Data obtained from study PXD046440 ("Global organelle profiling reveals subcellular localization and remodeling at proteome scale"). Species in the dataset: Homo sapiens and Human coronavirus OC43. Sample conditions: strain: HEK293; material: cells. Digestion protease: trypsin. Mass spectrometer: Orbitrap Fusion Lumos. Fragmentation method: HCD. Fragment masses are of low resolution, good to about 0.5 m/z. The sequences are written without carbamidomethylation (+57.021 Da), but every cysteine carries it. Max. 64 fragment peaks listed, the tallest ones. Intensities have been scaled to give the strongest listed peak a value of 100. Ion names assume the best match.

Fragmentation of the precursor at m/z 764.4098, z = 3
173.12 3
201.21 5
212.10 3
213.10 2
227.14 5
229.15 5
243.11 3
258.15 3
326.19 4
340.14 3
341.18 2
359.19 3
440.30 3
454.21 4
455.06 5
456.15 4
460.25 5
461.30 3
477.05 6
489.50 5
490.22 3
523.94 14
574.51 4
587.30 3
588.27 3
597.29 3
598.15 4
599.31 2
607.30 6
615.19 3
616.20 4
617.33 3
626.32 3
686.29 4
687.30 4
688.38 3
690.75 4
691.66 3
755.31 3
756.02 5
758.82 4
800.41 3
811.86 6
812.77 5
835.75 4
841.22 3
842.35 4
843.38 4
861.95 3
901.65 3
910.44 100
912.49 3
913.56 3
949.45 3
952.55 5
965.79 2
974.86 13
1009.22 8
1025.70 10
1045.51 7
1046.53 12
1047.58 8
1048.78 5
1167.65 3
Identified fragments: 243.11 (b3), 326.19 (b4-H2O), 359.19 (y3), 910.44 (y15^2), 952.55 (y8), 974.86 (y16^2)
Likeliest peptide: AGNTEPVLEEWIPVLQRPSR
Confidence: very strong
Lower-ranked matches: none found
Modifications: none | Mass error: +0.3 ppm | Explained intensity: 34% | Bonds covered: 5 of 19 | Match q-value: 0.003 | Observed mass: 2290.208 Da